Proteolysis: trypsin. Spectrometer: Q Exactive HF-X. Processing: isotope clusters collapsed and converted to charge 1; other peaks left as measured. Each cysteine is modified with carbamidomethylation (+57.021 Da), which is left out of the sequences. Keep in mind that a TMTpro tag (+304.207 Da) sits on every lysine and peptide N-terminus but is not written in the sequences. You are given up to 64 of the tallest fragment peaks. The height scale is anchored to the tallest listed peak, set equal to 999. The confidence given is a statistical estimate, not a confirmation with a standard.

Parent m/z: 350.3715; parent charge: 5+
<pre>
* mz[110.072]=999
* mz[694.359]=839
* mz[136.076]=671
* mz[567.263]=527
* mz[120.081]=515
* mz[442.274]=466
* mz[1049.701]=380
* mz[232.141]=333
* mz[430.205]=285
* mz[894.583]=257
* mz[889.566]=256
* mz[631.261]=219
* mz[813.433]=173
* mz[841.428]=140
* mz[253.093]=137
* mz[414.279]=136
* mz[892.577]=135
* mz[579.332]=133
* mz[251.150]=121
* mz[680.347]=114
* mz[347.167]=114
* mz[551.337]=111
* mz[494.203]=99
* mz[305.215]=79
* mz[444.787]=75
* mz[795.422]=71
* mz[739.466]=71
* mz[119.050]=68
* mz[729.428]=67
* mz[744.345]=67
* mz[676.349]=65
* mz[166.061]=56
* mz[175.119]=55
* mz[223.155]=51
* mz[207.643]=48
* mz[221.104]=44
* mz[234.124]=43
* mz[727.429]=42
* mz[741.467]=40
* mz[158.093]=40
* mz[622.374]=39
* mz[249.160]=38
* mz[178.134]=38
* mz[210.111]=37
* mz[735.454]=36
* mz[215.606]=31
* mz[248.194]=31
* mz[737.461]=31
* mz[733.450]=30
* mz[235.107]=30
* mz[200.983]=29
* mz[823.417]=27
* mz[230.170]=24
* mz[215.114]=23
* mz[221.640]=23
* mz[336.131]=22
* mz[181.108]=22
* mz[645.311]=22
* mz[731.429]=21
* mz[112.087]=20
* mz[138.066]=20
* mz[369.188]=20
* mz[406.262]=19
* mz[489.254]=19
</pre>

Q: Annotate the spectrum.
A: 175.119 -> y1 +R | 232.141 -> y2 +G | 347.167 -> y3 +D | 494.203 -> y4 +M[Oxidation] | 631.261 -> y5 +H | 744.345 -> y6 +L | 442.274 -> b1 +H | 221.640 -> b1 2+ | 579.332 -> b2 +H | 694.359 -> b3 +D | 841.428 -> b4 +F | 158.093 -> y1-NH3 | 215.114 -> y2-NH3 | 430.205 -> y4-CH4SO | 567.263 -> y5-CH4SO | 680.347 -> y6-CH4SO | 676.349 -> b3-H2O | 823.417 -> b4-H2O | 414.279 -> a1 | 551.337 -> a2 | 813.433 -> a4 | 223.155 -> internal LH-CO | 251.150 -> internal LH | 253.093 -> internal HD | 110.072 -> imm H | 112.087 -> imm R-NH3 | 120.081 -> imm F | 136.076 -> imm Y | 305.215 -> tag ion

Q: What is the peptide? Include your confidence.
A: {"HHDFYLHM[Oxidation]DGR": 0.99}

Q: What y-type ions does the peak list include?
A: y1, y2, y3, y4, y5 and y6.

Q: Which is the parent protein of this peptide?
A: ATP-binding cassette sub-family D member 3 (ABCD3, A0A9F5MUD3), residues 636 to 646.

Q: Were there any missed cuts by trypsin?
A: None.

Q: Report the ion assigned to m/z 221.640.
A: m/z 221.640 is b1 2+: the first residue (H), charge 2+.